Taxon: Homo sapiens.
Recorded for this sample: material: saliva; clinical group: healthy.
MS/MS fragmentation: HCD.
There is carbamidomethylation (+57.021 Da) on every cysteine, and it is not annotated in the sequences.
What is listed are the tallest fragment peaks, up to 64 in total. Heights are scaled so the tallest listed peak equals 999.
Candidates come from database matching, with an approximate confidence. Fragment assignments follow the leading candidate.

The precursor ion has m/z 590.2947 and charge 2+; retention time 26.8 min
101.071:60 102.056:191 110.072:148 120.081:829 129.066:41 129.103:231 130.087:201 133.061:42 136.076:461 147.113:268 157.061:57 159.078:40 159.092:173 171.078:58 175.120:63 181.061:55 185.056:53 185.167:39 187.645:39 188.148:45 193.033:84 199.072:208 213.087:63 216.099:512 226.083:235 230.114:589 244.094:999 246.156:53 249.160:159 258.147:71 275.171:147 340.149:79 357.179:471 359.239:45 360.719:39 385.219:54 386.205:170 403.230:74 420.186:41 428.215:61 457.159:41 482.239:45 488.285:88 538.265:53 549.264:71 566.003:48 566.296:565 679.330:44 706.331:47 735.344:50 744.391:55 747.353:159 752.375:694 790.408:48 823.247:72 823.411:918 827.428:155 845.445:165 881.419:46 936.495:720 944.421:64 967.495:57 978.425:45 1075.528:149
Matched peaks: immonium Q 101.071, a(1) 102.056, y(1)-H2O 129.103, y(1)-NH3 130.087, immonium Y 136.076, y(1) 147.113, immonium W 159.092, a(2) 216.099, b(2)-H2O 226.083, b(2) 244.094, y(2)-NH3 258.147, y(2) 275.171, b(3)-NH3 340.149, b(3) 357.179, y(3)-H2O 385.219, y(3)-NH3 386.205, y(3) 403.230, internal YQQ 420.186, b(4) 428.215, y(4)-NH3 549.264, y(4) 566.296, y(5)-NH3 735.344, y(5) 752.375, y(6) 823.411, y(7) 936.495
Peptide candidates:
1. [+42.0106]-SNLAWYQQK (high)
Calculated monoisotopic mass: 1178.5720 Da; Mass error: +2.4 ppm; Share of listed intensity explained: 65%